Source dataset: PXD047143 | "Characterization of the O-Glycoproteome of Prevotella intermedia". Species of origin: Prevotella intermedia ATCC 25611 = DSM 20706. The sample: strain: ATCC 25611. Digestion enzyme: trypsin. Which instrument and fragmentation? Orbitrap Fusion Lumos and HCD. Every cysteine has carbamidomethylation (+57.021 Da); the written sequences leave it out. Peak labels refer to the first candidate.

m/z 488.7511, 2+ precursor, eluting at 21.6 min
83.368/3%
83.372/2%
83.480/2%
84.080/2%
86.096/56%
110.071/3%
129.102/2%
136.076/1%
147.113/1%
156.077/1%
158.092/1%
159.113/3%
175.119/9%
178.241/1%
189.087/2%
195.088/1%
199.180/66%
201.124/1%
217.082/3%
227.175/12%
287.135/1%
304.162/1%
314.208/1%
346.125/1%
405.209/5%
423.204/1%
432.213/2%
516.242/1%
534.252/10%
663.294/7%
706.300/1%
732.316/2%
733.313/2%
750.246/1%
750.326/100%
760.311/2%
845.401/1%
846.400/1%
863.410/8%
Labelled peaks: y1 +R 175.119 | y2 +E 304.162 | y3 +T 405.209 | y4 +E 534.252 | y5 +E 663.294 | y6 +S 750.326 | y7 +I 863.410 | y7(2+) 432.213 | b2 +LI 227.175 | b3 +S 314.208 | y1-17 158.092 | y2-17 287.135 | y4-18 516.242 | y6-18 732.316 | y7-18 845.401 | y7-18(2+) 423.204 | a2 199.180 | internal SE-28 189.087 | internal IS 201.124 | internal SE 217.082 | internal SEE 346.125 | imm. L/I 86.096 | y7-18 isotope 846.400
Leading candidate: LISEETER, high
Modifications: none
Formula: C40H69N11O17
Mass error: +0.4 ppm
Share of listed intensity explained: 91%
Observed mass: 975.488 Da
Residues whose order the peaks leave open: none